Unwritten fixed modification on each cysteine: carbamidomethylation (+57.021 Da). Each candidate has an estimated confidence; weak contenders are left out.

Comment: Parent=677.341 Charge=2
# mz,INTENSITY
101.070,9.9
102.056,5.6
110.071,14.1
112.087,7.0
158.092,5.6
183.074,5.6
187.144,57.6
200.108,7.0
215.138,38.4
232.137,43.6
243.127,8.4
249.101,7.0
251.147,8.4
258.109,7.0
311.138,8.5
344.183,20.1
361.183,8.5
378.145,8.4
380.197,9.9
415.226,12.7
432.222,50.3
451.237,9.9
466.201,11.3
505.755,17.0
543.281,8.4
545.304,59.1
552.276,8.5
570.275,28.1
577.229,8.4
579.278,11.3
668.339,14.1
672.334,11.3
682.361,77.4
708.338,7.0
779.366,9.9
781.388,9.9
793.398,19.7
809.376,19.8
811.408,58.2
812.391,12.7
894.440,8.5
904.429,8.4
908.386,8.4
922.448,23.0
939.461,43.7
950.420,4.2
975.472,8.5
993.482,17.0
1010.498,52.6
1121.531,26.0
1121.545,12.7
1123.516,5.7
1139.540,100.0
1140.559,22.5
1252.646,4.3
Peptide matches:
1. TLEAQEHLAEGR | 0.99
Chemical formula: C56H92N18O21 | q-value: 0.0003 | Observed mass: 1352.667 Da
Identified fragments: 101.070 = Imm-Q, 102.056 = Imm-E, 110.071 = Imm-H, 112.087 = Imm-R-NH3, 158.092 = y1-NH3, 187.144 = a2, 215.138 = b2, 232.137 = y2, 258.109 = int(QE), 344.183 = b3, 361.183 = y3, 415.226 = b4, 432.222 = y4, 466.201 = int(AQEH), 505.755 = y9^2+, 543.281 = b5, 545.304 = y5, 570.275 = y10^2+, 668.339 = prec-H2O^2+, 682.361 = y6, 781.388 = a7, 793.398 = y7-H2O, 809.376 = b7, 811.408 = y7, 922.448 = b8, 939.461 = y8, 975.472 = b9-H2O, 993.482 = b9, 1010.498 = y9, 1121.531 = y10-H2O, 1139.540 = y10, 1252.646 = y11

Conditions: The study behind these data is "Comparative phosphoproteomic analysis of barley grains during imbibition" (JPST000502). Experimental condition: organism: Hordeum vulgare; strain: Golden Promise; material: embryo; extract: phosphopeptide enrichment (HAMMOC, titania). Digested with trypsin. Recorded on TripleTOF 5600.